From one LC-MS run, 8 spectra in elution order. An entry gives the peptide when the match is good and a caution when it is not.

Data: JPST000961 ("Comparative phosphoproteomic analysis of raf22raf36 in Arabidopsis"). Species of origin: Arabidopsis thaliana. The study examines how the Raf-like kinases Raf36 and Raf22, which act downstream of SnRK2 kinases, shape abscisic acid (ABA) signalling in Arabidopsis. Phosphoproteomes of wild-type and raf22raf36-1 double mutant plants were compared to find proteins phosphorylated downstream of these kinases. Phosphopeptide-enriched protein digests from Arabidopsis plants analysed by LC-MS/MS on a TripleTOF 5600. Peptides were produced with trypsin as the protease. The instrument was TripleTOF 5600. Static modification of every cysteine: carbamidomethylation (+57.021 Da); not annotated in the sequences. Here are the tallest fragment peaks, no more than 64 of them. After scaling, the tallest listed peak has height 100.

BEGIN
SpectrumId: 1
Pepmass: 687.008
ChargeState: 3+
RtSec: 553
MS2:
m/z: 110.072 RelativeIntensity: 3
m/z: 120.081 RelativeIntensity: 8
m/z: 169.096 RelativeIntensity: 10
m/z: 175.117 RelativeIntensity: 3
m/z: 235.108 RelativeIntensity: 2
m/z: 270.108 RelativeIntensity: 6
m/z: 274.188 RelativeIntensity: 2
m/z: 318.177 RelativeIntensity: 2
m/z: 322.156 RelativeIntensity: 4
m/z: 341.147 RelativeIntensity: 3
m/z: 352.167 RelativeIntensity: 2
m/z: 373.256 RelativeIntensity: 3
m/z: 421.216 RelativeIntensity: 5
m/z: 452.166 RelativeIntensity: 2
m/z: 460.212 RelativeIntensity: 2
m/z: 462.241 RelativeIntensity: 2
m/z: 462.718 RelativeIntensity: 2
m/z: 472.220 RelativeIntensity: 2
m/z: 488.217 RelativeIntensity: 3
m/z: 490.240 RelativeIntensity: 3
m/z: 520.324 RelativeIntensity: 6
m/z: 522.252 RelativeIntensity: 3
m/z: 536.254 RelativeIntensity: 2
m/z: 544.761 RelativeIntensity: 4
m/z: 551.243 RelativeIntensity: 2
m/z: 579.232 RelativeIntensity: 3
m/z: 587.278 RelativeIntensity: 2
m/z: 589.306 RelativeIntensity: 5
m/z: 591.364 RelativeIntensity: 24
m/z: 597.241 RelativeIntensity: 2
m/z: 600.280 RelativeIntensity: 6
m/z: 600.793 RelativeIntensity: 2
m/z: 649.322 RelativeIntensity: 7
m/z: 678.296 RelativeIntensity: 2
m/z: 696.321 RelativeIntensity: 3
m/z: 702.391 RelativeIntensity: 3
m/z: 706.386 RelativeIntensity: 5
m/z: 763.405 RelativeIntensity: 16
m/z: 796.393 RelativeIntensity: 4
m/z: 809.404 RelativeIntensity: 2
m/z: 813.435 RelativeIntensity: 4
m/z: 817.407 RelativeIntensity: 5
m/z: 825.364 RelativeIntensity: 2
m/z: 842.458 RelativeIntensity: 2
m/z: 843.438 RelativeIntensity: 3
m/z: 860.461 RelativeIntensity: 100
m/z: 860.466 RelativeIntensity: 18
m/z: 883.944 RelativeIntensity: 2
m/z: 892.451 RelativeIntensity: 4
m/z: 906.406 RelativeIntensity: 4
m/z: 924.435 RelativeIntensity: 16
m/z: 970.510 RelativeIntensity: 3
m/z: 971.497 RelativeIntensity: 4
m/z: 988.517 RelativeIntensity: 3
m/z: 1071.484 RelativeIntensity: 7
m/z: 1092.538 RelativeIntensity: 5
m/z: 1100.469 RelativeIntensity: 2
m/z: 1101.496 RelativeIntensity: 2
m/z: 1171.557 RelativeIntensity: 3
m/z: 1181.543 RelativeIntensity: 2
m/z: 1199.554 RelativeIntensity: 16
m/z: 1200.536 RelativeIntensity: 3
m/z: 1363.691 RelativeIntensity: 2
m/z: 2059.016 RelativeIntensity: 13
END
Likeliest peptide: VCPSH[+15.9949]VLDFQPGDAFVVR
P(correct): 0.45
Alternative assignments: VCP[+15.9949]SHVLDFQPGDAFVVR, 0.20
Fragment assignments for the first candidate:
* 110.072 = imm(H)
* 120.081 = imm(F)
* 175.117 = y1
* 270.108 = internal-PGD
* 274.188 = y2
* 341.147 = internal-PGDA
* 373.256 = y3
* 462.718 = b8^2
* 488.217 = internal-DFQP
* 520.324 = y4
* 536.254 = b9^2
* 579.232 = b5-18
* 591.364 = y5
* 597.241 = b5
* 600.280 = b10^2
* 678.296 = b6-18
* 696.321 = b6
* 706.386 = y6
* 763.405 = y7
* 809.404 = b7
* 842.458 = y8-18
* 843.438 = y8-17
* 860.461 = y8
* 906.406 = b8-18
* 924.435 = b8
* 970.510 = y9-18
* 971.497 = y9-17
* 988.517 = y9
* 1071.484 = b9
* 1171.557 = a10
* 1181.543 = b10-18
* 1199.554 = b10
* 1363.691 = y12
* 2059.016 = parent

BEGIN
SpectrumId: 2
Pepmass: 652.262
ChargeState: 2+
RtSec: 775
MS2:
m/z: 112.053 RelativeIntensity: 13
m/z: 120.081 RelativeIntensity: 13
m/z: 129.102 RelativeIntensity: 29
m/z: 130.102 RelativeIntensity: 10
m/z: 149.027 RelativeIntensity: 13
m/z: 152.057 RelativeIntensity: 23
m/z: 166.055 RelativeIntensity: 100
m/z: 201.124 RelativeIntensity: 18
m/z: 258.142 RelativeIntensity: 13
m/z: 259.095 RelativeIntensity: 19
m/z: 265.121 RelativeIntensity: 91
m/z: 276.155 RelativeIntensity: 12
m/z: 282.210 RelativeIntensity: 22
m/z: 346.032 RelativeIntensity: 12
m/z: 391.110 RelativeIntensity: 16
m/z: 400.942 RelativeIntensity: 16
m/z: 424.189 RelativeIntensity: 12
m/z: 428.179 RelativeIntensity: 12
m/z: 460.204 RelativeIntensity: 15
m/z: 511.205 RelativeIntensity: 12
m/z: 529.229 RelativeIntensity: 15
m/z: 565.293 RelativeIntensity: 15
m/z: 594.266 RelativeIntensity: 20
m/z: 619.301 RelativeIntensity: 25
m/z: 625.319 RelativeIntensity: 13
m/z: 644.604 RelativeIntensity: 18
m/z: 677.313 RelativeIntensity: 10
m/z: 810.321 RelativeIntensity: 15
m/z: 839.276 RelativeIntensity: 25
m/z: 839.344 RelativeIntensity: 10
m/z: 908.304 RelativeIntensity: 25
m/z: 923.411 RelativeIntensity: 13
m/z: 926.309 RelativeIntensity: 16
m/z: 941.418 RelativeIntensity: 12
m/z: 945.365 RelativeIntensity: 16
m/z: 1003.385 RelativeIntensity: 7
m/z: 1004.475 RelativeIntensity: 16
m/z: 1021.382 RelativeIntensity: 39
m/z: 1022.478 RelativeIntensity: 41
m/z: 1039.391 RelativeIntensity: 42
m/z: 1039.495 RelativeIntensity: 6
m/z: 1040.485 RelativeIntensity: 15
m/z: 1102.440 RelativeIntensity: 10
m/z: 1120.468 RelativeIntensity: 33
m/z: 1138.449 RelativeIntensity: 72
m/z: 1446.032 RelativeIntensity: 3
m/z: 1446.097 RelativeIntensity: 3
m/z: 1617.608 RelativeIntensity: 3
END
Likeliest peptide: DDKTS[+79.9663]PDSIVM[+15.9949]
P(correct): 0.98
Fragment assignments:
* 166.055 = y1
* 201.124 = y2-64
* 265.121 = y2
* 460.204 = b4
* 529.229 = b5-98
* 677.313 = y6
* 839.276 = b7
* 908.304 = b8-18
* 926.309 = b8
* 941.418 = b9-98
* 945.365 = y8
* 1021.382 = b9-18
* 1039.391 = b9
* 1040.485 = b10-98
* 1138.449 = b10

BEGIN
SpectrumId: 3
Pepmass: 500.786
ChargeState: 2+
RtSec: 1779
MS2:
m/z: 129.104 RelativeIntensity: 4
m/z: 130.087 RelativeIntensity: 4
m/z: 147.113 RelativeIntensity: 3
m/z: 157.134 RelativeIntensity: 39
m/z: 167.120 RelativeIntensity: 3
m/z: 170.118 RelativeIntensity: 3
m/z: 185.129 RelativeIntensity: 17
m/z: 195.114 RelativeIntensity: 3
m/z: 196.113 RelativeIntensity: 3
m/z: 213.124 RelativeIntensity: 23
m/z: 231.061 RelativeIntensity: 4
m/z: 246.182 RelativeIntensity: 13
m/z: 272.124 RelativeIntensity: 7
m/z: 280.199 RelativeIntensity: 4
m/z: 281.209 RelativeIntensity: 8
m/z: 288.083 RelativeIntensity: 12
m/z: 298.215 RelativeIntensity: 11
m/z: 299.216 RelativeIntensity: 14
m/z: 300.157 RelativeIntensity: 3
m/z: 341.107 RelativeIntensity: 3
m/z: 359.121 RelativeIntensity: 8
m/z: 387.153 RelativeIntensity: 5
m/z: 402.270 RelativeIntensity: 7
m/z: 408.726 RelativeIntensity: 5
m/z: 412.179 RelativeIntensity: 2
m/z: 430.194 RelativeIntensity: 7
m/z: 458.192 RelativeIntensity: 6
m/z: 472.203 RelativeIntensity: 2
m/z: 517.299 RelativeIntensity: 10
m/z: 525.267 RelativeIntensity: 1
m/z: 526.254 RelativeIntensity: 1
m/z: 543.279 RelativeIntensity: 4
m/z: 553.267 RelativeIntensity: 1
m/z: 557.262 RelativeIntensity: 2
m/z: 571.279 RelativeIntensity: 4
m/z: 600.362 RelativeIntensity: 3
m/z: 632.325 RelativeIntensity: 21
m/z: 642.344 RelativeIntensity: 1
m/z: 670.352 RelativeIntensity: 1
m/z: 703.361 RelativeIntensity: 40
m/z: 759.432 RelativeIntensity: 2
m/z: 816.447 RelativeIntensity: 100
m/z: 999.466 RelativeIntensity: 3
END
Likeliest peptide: AILADDGVVK
P(correct): 0.99
Fragment assignments:
* 129.104 = y1-18
* 130.087 = y1-17
* 147.113 = y1
* 157.134 = a2
* 167.120 = b2-18
* 185.129 = b2
* 231.061 = internal-DD
* 246.182 = y2
* 272.124 = internal-DGV
* 280.199 = b3-18
* 288.083 = internal-DDG
* 298.215 = b3
* 300.157 = internal-LAD
* 359.121 = internal-ADDG
* 387.153 = internal-DDGV
* 402.270 = y4
* 408.726 = y8^2
* 517.299 = y5
* 632.325 = y6
* 703.361 = y7
* 816.447 = y8

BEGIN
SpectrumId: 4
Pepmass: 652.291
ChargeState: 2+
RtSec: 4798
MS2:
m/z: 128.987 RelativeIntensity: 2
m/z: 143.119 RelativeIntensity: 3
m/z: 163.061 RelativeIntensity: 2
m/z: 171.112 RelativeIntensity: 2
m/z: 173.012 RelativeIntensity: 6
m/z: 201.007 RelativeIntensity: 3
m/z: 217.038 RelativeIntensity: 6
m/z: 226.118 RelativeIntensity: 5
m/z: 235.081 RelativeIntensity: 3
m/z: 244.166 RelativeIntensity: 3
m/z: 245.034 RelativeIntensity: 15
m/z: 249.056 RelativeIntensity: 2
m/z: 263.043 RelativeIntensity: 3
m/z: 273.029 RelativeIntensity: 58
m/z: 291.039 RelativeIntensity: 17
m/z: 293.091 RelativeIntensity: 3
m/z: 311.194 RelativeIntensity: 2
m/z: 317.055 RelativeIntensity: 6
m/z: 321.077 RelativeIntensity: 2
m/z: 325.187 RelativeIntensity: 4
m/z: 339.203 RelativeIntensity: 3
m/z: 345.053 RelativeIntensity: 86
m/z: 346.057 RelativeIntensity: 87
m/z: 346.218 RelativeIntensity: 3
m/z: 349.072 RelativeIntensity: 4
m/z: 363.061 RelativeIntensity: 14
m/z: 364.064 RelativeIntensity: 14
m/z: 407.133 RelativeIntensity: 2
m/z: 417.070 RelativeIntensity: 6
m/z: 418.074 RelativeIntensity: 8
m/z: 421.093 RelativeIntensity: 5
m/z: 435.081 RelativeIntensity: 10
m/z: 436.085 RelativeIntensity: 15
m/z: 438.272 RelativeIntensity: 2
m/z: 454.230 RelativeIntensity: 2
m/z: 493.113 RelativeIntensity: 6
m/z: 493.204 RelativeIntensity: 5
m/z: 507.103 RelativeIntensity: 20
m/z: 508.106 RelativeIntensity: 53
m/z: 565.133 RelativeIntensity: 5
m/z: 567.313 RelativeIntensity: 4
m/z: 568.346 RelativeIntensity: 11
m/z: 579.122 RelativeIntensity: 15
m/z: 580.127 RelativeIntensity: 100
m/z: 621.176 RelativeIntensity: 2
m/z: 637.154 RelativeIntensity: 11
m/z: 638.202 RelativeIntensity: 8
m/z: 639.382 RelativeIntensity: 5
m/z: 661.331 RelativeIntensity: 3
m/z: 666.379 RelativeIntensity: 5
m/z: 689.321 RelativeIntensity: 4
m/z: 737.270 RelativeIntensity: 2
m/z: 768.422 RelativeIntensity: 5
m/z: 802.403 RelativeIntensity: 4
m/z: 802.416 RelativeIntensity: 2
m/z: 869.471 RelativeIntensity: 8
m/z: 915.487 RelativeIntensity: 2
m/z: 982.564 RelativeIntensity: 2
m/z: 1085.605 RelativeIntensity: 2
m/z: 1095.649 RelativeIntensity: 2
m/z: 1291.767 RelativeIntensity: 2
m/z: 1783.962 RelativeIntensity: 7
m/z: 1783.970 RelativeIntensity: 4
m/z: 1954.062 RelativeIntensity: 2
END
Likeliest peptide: DLPQIVCANCN
P(correct): 0.70
Fragment assignments:
* 293.091 = y2
* 407.133 = y3
* 454.230 = b4
* 567.313 = b5
* 621.176 = y5-17
* 638.202 = y5
* 666.379 = b6
* 737.270 = y6

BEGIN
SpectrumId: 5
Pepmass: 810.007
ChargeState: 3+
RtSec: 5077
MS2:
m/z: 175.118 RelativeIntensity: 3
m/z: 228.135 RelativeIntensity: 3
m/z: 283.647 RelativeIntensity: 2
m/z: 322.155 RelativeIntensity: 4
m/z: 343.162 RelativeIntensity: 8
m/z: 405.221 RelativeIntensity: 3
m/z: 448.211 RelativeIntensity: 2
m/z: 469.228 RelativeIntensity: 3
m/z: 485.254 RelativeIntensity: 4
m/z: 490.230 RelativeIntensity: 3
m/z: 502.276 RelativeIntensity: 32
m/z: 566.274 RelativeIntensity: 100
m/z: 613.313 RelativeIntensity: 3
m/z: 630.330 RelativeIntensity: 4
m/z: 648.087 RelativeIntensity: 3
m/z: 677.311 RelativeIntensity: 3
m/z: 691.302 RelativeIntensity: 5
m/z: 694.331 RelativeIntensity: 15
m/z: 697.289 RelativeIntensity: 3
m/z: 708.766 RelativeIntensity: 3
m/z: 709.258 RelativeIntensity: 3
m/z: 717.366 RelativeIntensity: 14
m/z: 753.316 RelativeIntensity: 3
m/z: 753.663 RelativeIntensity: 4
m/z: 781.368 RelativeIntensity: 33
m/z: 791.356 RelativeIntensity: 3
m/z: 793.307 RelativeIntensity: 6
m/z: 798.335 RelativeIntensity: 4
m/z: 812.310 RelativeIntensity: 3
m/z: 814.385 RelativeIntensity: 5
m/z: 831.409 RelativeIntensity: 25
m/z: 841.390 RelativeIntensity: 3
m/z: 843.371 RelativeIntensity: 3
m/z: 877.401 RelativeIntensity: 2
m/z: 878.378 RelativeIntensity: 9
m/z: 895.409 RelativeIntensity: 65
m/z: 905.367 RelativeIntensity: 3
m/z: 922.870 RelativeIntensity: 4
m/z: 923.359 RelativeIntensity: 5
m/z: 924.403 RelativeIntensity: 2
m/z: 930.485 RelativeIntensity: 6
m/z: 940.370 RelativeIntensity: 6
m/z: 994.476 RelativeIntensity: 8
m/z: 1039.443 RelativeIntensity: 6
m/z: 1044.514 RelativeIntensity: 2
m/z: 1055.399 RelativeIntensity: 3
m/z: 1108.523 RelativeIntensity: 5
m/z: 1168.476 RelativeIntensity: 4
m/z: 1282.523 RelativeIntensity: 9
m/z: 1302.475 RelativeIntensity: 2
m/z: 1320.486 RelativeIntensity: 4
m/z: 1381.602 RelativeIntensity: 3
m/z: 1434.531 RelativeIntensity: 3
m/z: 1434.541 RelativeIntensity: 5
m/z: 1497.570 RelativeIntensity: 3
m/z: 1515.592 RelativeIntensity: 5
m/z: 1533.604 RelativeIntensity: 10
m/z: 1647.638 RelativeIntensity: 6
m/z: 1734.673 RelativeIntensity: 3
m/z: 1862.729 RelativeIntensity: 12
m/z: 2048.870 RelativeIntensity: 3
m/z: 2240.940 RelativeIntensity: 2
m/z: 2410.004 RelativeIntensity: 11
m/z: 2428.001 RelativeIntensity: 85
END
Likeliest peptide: unknown

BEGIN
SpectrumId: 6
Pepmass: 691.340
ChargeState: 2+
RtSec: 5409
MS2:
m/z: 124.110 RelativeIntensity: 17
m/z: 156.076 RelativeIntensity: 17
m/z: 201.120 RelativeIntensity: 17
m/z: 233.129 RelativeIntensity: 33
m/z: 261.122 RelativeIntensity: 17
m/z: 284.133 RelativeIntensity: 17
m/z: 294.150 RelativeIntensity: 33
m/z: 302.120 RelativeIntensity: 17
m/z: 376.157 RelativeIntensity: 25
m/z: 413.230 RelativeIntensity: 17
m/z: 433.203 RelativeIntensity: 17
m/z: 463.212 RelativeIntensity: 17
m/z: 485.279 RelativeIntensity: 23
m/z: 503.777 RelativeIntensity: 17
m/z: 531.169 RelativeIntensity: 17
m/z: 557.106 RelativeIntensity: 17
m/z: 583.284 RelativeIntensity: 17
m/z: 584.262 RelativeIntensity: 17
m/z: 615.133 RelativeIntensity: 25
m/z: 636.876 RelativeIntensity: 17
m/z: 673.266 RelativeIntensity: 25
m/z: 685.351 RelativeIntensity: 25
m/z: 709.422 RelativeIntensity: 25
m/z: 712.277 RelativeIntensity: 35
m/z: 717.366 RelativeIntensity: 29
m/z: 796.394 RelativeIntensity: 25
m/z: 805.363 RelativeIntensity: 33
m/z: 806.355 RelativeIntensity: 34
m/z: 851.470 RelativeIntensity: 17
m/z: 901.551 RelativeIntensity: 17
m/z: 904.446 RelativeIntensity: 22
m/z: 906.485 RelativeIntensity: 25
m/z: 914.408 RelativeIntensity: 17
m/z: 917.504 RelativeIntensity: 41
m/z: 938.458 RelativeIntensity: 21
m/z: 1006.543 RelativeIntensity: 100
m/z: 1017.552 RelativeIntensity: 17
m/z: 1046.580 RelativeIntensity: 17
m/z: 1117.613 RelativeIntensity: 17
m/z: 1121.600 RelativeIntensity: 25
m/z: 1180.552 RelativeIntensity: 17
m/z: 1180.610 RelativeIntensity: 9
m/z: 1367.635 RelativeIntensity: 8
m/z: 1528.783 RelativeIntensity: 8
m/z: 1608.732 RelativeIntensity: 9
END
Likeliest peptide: M[+15.9949]IDPLVNDLAQH
P(correct): 0.99
Fragment assignments:
* 156.076 = y1
* 233.129 = a2
* 261.122 = b2
* 284.133 = y2
* 376.157 = b3
* 503.777 = y9^2
* 583.284 = y5
* 685.351 = b6
* 796.394 = y7
* 1006.543 = y9

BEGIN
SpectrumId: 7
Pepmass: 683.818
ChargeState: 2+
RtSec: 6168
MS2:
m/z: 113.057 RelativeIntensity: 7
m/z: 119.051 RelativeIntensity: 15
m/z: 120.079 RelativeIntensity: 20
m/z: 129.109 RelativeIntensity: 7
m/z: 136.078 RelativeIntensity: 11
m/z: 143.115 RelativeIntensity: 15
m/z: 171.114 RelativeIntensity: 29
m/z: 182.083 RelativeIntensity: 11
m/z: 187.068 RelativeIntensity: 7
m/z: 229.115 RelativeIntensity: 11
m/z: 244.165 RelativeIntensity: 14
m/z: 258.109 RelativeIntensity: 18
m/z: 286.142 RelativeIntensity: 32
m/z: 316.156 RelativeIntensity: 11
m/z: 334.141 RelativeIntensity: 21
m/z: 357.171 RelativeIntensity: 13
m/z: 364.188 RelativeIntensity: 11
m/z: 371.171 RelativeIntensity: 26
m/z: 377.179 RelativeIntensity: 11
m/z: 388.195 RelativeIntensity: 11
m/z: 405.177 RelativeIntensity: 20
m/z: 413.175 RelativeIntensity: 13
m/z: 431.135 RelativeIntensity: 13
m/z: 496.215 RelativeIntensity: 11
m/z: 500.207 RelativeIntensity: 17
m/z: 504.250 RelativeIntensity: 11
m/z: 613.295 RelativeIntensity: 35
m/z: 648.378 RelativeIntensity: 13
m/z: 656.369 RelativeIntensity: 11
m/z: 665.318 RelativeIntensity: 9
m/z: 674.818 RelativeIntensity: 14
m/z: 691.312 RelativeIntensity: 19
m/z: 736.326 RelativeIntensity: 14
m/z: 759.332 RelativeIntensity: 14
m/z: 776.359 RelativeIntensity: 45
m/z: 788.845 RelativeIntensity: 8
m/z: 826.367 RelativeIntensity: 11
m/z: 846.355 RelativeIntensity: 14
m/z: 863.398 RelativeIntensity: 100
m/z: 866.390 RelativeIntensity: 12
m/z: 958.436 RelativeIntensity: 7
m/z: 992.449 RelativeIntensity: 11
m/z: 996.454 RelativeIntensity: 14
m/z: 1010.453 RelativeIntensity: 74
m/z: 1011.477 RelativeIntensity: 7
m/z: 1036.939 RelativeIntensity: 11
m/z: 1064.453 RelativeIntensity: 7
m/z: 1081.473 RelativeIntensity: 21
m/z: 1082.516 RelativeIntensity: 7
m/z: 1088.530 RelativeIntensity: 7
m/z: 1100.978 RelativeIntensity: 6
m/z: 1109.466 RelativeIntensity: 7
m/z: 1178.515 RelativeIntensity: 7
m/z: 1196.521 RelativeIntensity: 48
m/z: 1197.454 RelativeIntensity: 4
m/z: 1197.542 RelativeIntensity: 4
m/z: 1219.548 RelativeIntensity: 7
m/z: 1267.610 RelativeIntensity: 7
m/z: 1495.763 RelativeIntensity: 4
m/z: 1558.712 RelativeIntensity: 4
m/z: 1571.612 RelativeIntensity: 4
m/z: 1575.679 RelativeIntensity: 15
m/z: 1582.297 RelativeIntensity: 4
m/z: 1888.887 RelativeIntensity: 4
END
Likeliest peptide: VADAFSYLETNH
P(correct): 0.99
Fragment assignments:
* 120.079 = imm(F)
* 136.078 = imm(Y)
* 171.114 = b2
* 258.109 = internal-ADA
* 286.142 = b3
* 334.141 = internal-DAF
* 357.171 = b4
* 364.188 = internal-SYL
* 371.171 = y3
* 405.177 = internal-ADAF
* 500.207 = y4
* 504.250 = b5
* 613.295 = y5
* 674.818 = parent-18^2
* 736.326 = b7-18
* 759.332 = y6-17
* 776.359 = y6
* 846.355 = y7-17
* 863.398 = y7
* 992.449 = y8-18
* 996.454 = b9
* 1010.453 = y8
* 1064.453 = y9-17
* 1178.515 = y10-18
* 1196.521 = y10

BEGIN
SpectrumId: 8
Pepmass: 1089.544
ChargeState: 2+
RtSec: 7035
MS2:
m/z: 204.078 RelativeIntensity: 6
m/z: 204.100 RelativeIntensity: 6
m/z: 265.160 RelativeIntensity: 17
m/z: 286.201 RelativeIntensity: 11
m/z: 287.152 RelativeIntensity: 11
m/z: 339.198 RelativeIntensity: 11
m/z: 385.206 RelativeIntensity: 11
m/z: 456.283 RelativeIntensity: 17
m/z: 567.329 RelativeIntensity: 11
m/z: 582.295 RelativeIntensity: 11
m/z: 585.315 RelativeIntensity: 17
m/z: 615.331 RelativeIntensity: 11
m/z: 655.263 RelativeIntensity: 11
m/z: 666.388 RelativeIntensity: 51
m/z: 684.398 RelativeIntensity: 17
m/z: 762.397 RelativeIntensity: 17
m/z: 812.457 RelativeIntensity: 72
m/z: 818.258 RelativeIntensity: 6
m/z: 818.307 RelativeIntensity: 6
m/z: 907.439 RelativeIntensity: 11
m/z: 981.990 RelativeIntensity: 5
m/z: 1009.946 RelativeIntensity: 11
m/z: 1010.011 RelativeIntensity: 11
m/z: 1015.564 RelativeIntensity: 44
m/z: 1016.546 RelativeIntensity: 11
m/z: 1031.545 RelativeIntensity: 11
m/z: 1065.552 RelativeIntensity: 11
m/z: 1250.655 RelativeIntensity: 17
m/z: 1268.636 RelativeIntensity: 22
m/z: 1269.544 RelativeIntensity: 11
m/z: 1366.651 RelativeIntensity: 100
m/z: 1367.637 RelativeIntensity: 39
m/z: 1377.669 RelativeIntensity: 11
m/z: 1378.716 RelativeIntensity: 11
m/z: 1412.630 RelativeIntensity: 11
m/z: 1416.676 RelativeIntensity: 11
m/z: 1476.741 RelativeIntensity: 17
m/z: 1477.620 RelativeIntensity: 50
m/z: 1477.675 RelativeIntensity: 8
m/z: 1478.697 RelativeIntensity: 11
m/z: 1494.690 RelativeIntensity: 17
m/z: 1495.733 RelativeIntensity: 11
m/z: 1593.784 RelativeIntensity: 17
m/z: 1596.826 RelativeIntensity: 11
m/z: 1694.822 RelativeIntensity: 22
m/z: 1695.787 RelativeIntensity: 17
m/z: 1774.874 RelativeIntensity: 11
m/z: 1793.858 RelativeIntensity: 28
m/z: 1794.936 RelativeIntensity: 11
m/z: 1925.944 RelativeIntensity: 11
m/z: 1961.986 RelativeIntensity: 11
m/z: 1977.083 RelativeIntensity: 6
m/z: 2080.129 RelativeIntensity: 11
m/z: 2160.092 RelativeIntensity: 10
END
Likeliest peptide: SPTVVTVQPSS[+79.9663]PRFPISTPT
P(correct): 0.80
Alternative assignments: SPTVVTVQPS[+79.9663]SPRFPISTPT, 0.05
Fragment assignments for the first candidate:
* 385.206 = b4
* 585.315 = b6
* 615.331 = y6
* 666.388 = b7-18
* 684.398 = b7
* 762.397 = y7
* 812.457 = b8
* 1015.564 = y9
* 1065.552 = b11-98
* 1366.651 = y12
* 1416.676 = b13
* 1477.675 = y13-17
* 1494.690 = y13
* 1593.784 = y14
* 1596.826 = y15-98
* 1694.822 = y15
* 1793.858 = y16
* 1961.986 = b18